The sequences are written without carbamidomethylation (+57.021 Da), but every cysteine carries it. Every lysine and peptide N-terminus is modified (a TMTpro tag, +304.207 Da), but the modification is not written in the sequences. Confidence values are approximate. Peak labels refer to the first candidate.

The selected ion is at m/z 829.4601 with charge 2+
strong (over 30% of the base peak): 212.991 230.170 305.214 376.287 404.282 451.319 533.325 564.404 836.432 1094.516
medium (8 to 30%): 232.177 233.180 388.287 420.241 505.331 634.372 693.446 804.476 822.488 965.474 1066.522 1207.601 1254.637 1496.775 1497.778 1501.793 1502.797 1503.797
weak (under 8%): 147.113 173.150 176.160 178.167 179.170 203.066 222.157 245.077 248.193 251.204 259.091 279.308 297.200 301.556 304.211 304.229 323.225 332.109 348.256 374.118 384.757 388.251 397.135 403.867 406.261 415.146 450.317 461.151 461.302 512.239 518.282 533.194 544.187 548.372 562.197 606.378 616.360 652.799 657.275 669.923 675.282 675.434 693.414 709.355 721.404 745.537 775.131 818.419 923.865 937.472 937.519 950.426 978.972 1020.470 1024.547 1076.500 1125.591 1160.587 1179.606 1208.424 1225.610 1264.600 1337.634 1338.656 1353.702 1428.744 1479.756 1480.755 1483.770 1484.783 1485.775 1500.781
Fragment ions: 451.32 = y1 +K, 564.40 = y2 +I, 693.45 = y3 +E, 822.49 = y4 +E, 937.52 = y5 +D, 1024.55 = y6 +S, 1125.59 = y7 +T, 1254.64 = y8 +E, 404.28 = b1 +V, 533.33 = b2 +E, 634.37 = b3 +T, 721.40 = b4 +S, 836.43 = b5 +D, 965.47 = b6 +E, 1094.52 = b7 +E, 1207.60 = b8 +I, 675.43 = y3-H2O, 804.48 = y4-H2O, 616.36 = b3-H2O, 818.42 = b5-H2O, 1076.50 = b7-H2O, 376.29 = a1, 505.33 = a2, 606.38 = a3, 693.41 = a4, 937.47 = a6, 1066.52 = a7, 1179.61 = a8, 203.07 = internal SD, 245.08 = internal DE, 259.09 = internal EE, 332.11 = internal SDE, 374.12 = internal DEE, 461.15 = internal SDEE, 305.21 = intact tag
Interpretation: VETSDEEIK, probability 0.99
Modified residues: only the fixed ones
Elemental formula: C59[13C]14H122N12[15N]4O26
Calculated monoisotopic mass: 1656.9067 Da
Explained intensity: 64%
Cleavages seen: 8 of 8
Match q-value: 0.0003
Observed mass: 1656.906 Da

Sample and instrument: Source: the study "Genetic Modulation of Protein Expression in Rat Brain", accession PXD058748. The sample under study is from Rattus norvegicus. Experimental condition: material: whole brain. Enzyme used for proteolysis: trypsin. Fragmentation was carried out by HCD, with Orbitrap Fusion as the instrument.